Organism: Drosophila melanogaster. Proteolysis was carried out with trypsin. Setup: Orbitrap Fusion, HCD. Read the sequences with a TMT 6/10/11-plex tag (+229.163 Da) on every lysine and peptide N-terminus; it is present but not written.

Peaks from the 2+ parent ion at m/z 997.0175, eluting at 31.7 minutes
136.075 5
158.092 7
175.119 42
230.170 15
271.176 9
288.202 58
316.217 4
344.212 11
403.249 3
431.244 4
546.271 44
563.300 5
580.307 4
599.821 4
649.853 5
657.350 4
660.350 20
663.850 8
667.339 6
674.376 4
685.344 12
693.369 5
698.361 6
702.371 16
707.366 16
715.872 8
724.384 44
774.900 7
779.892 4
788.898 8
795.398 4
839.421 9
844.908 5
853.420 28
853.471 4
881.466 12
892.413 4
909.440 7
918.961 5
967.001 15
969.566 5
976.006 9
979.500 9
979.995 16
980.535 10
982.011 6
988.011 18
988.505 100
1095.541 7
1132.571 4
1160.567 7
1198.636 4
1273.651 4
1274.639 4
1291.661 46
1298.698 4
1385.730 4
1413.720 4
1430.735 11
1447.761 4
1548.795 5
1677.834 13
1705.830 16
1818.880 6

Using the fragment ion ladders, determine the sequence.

From precursor m/z 997.0175 and charge 2+, the neutral mass comes to 1992.020 Da.

Take water plus a proton (19.018) as the start and read the y series from the C-terminus:
y1 175.119: +156.101 = R
y2 288.202: +113.083 = L/I
y4 580.307: +292.105 = maybe E + Y; order not shown
y5 667.339: +87.032 = S
y6 795.398: +128.059 = Q
y7 909.440: +114.042 = N
y9 1095.541: +186.101 = maybe S + V; order not shown
y11 1291.661: +196.120 = maybe P + V; order not shown
y12 1447.761: +156.100 = R
Intact peptide (MH+) less the final y ion: 545.27 = a gap (residues unknown)

b ladder, starting at 1.007 for a proton, read from the N-terminus:
b1 344.212: +343.205 = N with the terminal +229.16
b2 431.244: +87.032 = S
b3 546.271: +115.027 = D
b4 702.371: +156.100 = R
b? 1198.636: +496.265 = a gap (residues unknown)
b? 1413.720: +215.084 = maybe N + T, or Q + S; order not shown
b? 1705.830: +292.110 = maybe E + Y; order not shown
Difference between MH+ less water and the last b ion: 269.19 = maybe L/I + R; order not shown

These steps get as far as NSDR<196.120><186.101>NQS<292.110>LR, leaving the gaps open. L is written for L/I.

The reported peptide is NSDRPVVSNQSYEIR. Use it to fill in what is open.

196.120 = PV (calculated 196.121)
186.101 = VS (calculated 186.100)
292.110 = YE (calculated 292.106)
The peptide's calculated mass is 1992.023 Da.

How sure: 99%
Fragment assignments: 136.075 is imm(Y), 158.092 is y(1)-NH3, 175.119 is y(1), 230.170 is whole tag, 271.176 is y(2)-NH3, 288.202 is y(2), 316.217 is a(1), 344.212 is b(1), 403.249 is a(2), 431.244 is b(2), 546.271 is b(3), 580.307 is y(4), 599.821 is b(9)++, 663.850 is b(10)++, 667.339 is y(5), 674.376 is a(4), 685.344 is b(4)-NH3, 698.361 is b(11)-H2O++, 702.371 is b(4), 707.366 is b(11)++, 715.872 is y(12)-NH3++, 724.384 is y(12)++, 779.892 is b(12)-H2O++, 788.898 is b(12)++, 795.398 is y(6), 844.908 is b(13)-NH3++, 853.420 is b(13)++, 881.466 is b(6)-NH3, 892.413 is y(7)-NH3, 909.440 is y(7), 980.535 is b(7)-NH3, 988.011 is p-H2O++, 988.505 is p-NH3++, 1095.541 is y(9), 1198.636 is b(9), 1273.651 is y(11)-H2O, 1274.639 is y(11)-NH3, 1291.661 is y(11), 1385.730 is a(11), 1413.720 is b(11), 1430.735 is y(12)-NH3, 1447.761 is y(12), 1677.834 is a(13), 1705.830 is b(13)